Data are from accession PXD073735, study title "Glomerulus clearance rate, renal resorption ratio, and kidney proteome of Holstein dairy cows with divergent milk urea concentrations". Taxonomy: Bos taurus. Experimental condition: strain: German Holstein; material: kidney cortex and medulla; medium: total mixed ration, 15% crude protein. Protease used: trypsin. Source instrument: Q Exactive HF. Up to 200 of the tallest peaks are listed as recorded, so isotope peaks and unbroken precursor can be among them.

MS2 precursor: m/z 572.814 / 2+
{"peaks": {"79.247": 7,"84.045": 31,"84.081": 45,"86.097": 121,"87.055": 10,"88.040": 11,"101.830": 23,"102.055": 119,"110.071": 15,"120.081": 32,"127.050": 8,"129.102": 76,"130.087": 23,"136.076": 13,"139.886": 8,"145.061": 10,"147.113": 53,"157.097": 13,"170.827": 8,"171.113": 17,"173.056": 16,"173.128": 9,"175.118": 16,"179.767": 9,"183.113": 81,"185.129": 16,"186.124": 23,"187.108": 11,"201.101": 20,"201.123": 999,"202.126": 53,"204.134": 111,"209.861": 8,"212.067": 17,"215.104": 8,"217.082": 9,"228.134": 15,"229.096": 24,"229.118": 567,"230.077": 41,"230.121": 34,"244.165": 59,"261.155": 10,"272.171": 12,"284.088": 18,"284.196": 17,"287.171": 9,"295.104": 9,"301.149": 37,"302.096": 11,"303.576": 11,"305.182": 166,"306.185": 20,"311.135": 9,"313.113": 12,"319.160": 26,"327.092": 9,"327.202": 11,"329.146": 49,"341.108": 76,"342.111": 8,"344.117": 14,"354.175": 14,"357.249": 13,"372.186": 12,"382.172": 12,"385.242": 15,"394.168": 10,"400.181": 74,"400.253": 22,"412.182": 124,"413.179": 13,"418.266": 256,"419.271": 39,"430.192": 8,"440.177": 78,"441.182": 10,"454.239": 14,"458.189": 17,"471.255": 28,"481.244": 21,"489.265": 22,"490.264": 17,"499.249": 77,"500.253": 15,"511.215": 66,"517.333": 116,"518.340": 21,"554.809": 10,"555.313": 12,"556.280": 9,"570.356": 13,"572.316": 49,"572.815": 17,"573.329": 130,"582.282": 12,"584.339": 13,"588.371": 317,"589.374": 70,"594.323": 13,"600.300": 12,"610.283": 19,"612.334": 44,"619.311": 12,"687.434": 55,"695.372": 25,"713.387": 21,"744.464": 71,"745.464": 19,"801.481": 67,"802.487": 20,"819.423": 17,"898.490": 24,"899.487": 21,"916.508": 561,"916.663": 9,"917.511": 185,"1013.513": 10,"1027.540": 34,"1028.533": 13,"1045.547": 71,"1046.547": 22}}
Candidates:
#1 VEN[Deamidated]GGVAVLTGK	99%
PTMs: deamidation on N3; Formula: C49H85N13O18; Theoretical neutral mass: 1143.6136 Da; Explained intensity: 75%; Cleavages seen: 11 of 11; Neutral mass: 1143.613 Da; Order not fixed by the main ion series: none
Assignments: 84.045 [E-H2O immonium], 84.081 [K-NH3 immonium], 86.097 [L/I immonium], 102.055 [E immonium], 129.102 [y1-H2O], 130.087 [y1-NH3], 145.061 [internal-N[Deamidated]G-CO], 147.113 [y1], 157.097 [internal-GV], 171.113 [internal-VA], 173.056 [internal-N[Deamidated]G], 186.124 [y2-H2O], 187.108 [y2-NH3], 201.123 [a2], 202.126 [a2 13C], 204.134 [y2], 228.134 [internal-GVA], 229.118 [b2], 230.077 [internal-N[Deamidated]GG], 230.121 [b2 13C], 284.088 [internal-EN[Deamidated]G-H2O], 284.196 [internal-AVL], 287.171 [y3-H2O], 302.096 [internal-EN[Deamidated]G], 305.182 [y3], 306.185 [y3 13C], 327.202 [internal-GVAV], 329.146 [internal-N[Deamidated]GGV], 385.242 [internal-AVLT], 400.253 [y4-H2O], 418.266 [y4], 419.271 [y4 13C], 430.192 [a5], 440.177 [b5-H2O], 441.182 [b5-H2O 13C], 458.189 [b5], 517.333 [y5], 518.340 [y5 13C], 570.356 [y6-H2O], 572.815 [parent^2], 588.371 [y6], 589.374 [y6 13C], 610.283 [b7-H2O], 687.434 [y7], 744.464 [y8], 745.464 [y8 13C], 801.481 [y9], 802.487 [y9 13C], 898.490 [y10-H2O], 899.487 [y10-H2O 13C], 916.508 [y10], 917.511 [y10 13C], 1027.540 [y11-H2O], 1045.547 [y11], 1046.547 [y11 13C]